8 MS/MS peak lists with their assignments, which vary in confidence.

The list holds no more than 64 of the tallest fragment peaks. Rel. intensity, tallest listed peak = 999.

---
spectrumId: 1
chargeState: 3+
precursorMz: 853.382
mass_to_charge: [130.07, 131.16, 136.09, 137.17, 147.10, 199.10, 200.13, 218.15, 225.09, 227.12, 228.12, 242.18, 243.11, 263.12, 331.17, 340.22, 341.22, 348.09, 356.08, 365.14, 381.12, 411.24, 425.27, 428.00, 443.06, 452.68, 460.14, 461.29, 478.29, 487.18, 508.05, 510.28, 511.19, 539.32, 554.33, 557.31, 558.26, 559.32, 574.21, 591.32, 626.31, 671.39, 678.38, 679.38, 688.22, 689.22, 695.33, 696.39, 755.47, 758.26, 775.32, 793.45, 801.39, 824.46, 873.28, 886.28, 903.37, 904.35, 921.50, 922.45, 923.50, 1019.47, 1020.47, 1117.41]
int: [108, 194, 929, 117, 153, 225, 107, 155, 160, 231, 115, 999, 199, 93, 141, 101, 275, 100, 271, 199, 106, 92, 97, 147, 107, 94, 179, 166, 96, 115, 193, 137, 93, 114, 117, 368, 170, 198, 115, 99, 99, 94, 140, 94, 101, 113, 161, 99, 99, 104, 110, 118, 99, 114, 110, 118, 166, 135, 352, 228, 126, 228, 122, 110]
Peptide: LQVPTPEEMSNLTPES(ph)S(ph)PELAK via the M+1 peak (confidence 98%)
What each peak is:
- y1-NH3, 130.07
- y1, 147.10
- y2, 218.15
- b2-NH3, 225.09
- b2, 242.18
- y3, 331.17
- b3, 341.22
- y4, 460.14
- b5, 539.32
- y5, 557.31
- y5 13C, 558.26
- y9++, 559.32
- y6-H3PO4, 626.31
- y7-H2O, 873.28
- y9-H3PO4, 1019.47
- y9, 1117.41

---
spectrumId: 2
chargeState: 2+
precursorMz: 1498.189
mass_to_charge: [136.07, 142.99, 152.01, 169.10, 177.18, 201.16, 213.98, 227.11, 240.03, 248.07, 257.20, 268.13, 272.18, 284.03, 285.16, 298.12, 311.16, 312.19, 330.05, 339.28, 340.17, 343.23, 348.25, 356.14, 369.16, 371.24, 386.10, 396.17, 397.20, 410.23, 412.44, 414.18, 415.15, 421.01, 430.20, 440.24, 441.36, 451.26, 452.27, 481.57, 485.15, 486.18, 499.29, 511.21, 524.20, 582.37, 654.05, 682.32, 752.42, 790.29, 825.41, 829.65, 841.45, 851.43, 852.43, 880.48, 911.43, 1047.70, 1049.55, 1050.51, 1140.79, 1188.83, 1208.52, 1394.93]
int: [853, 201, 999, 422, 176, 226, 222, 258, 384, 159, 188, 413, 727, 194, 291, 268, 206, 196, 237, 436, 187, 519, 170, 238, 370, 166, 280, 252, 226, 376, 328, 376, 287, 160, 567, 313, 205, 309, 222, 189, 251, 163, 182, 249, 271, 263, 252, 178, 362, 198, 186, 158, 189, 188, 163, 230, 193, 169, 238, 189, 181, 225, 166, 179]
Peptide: no reliable match

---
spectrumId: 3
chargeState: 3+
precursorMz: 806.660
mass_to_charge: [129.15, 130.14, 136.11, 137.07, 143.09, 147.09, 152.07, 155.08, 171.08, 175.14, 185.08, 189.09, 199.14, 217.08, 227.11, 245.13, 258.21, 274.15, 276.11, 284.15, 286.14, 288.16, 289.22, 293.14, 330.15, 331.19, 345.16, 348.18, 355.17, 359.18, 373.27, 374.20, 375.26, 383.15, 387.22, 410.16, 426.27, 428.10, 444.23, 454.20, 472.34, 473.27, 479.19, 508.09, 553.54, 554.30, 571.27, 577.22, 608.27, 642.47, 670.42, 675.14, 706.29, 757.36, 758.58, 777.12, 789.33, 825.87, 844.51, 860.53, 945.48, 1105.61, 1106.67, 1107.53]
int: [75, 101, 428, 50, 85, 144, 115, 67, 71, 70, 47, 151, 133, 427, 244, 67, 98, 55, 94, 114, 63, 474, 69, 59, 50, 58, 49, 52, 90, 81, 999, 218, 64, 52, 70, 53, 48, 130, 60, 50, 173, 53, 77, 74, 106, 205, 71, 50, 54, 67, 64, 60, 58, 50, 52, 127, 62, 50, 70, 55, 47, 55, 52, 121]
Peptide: SEAVGPEPGS(ph)S(ph)GEETSDAVVPEK (confidence 85%); SEAVGPEPGS(ph)SGEET(ph)SDAVVPEK (confidence 5%)
The doubt is over which residue is modified.
What each peak is (first sequence):
- y1-H2O, 129.15
- y1-NH3, 130.14
- y1, 147.09
- a2, 189.09
- b2-H2O, 199.14
- b2, 217.08
- y2-H2O, 258.21
- y2, 276.11
- b3, 288.16
- y3-H2O, 355.17
- a4, 359.18
- y3, 373.27
- y3 13C, 374.20
- b4, 387.22
- b5-H2O, 426.27
- b5, 444.23
- y4-H2O, 454.20
- y4, 472.34
- y5-NH3, 554.30
- b12++, 608.27
- y6, 642.47
- b7, 670.42
- y7, 757.36
- y16-H3PO4++, 825.87
- y8, 844.51
- y9, 945.48

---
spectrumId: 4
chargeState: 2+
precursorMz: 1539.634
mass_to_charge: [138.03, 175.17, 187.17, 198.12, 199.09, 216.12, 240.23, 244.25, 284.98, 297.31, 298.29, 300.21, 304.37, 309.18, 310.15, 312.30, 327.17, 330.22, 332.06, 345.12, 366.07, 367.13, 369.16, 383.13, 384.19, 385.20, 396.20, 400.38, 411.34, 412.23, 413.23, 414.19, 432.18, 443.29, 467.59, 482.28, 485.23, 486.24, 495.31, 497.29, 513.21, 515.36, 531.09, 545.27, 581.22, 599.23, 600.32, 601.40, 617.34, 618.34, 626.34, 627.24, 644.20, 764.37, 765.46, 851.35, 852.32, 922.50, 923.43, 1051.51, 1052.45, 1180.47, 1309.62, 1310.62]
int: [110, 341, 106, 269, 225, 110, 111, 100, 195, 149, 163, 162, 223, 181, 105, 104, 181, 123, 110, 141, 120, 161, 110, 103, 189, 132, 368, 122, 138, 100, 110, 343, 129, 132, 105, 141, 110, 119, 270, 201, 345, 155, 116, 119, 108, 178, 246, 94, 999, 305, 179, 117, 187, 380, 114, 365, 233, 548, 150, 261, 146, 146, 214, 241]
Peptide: ESQSVLIADGDGSEVS(ph)DEEEASFPSEER (confidence 70%); ESQSVLIADGDGS(ph)EVSDEEEASFPSEER (confidence 20%)
The doubt is over which residue is modified.
What each peak is (first sequence):
- y1, 175.17
- b3-H2O, 327.17
- b3, 345.12
- b4-H2O, 414.19
- b4, 432.18
- b5-H2O, 513.21
- y5-NH3, 600.32
- y5-NH3 13C, 601.40
- y5, 617.34
- y5 13C, 618.34
- b6-H2O, 626.34
- y6, 764.37
- y6 13C, 765.46
- y7, 851.35
- y7 13C, 852.32
- y8, 922.50
- y8 13C, 923.43
- y9, 1051.51
- y9 13C, 1052.45
- y10, 1180.47
- y11, 1309.62

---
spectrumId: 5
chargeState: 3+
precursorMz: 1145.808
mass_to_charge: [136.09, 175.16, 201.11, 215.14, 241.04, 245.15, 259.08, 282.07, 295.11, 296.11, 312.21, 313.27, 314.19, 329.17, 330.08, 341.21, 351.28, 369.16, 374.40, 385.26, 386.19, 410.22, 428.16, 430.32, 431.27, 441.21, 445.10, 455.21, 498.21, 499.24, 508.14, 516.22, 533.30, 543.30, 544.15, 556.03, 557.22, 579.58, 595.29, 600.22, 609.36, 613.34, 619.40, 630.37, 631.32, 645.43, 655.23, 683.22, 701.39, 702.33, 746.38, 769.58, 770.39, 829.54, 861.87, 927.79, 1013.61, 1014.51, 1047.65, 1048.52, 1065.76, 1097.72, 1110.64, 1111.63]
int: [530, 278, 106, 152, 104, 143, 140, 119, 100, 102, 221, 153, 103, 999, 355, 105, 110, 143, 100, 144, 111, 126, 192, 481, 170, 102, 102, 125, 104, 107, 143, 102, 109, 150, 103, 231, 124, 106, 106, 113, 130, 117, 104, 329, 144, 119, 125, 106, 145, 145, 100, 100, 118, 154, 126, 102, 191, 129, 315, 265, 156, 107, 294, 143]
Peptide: no peptide assigned

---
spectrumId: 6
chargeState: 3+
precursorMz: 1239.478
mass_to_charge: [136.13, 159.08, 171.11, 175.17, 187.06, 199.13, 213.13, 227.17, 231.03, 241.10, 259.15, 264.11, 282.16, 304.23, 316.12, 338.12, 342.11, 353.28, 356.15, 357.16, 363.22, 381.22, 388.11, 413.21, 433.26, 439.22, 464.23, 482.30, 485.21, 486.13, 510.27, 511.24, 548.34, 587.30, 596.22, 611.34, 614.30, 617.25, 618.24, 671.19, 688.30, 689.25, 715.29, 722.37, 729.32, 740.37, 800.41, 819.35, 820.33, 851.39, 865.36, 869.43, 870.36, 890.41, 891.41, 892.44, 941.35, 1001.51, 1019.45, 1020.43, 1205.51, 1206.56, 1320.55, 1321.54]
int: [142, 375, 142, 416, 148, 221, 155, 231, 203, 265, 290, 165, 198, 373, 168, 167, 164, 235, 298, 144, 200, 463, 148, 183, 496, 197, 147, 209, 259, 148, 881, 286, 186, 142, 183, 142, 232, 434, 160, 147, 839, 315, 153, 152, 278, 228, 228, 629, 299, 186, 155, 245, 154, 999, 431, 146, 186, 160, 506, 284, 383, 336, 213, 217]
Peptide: not identified

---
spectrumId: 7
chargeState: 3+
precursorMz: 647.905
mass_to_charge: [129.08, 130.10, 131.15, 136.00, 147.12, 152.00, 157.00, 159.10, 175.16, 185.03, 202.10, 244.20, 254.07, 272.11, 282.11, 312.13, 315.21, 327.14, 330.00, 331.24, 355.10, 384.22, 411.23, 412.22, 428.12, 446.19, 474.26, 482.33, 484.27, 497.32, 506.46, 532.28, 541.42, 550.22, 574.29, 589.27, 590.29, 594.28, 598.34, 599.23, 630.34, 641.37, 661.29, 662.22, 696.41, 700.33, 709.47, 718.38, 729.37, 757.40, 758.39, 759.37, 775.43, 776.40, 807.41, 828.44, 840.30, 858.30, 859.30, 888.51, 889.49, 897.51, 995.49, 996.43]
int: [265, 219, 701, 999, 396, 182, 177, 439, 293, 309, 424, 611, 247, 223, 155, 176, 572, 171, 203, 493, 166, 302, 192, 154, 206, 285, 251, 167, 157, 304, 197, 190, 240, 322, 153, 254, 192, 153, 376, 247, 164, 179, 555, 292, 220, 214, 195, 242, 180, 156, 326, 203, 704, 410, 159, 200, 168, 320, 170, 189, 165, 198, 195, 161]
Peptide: SAS(ph)SDT(ph)SEELNSQDSPK (confidence 20%); SAS(ph)S(ph)DTSEELNSQDSPK (confidence 15%); SASS(ph)DT(ph)SEELNSQDSPK (confidence 15%); SASS(ph)DTS(ph)EELNSQDSPK (confidence 15%); none of these (confidence 35%)
The doubt is over which residue is modified.
What each peak is (first sequence):
- y1-H2O, 129.08
- a2, 131.15
- y1, 147.12
- b2, 159.10
- y2, 244.20
- b4-H3PO4, 315.21
- y3, 331.24
- y4, 446.19
- y5, 574.29
- b11++, 641.37
- y6, 661.29
- y6 13C, 662.22
- y7-H2O or b14-H3PO4++, 757.40
- y7-NH3, 758.39
- y7-NH3 13C, 759.37
- y7, 775.43
- y7 13C, 776.40
- y8, 888.51

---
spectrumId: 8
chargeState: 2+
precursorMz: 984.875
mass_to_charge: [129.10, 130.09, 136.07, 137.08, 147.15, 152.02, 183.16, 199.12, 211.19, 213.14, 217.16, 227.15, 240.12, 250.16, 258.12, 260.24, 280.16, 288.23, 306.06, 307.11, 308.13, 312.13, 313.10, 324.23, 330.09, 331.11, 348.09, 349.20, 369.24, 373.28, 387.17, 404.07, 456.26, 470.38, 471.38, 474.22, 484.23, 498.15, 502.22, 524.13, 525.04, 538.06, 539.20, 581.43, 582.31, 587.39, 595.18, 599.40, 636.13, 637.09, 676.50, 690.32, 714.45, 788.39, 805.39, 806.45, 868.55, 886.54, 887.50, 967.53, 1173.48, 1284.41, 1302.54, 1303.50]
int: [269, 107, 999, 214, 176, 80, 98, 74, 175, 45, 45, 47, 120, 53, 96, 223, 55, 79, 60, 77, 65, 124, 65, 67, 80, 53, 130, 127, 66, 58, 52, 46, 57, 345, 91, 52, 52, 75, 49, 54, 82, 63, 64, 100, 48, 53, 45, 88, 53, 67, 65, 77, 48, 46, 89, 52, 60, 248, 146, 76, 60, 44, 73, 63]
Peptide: no peptide assigned

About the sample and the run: Sample organism: Mus musculus. Spectrometer: Orbitrap Fusion Lumos. Expect fragment mass errors of up to 0.5 m/z.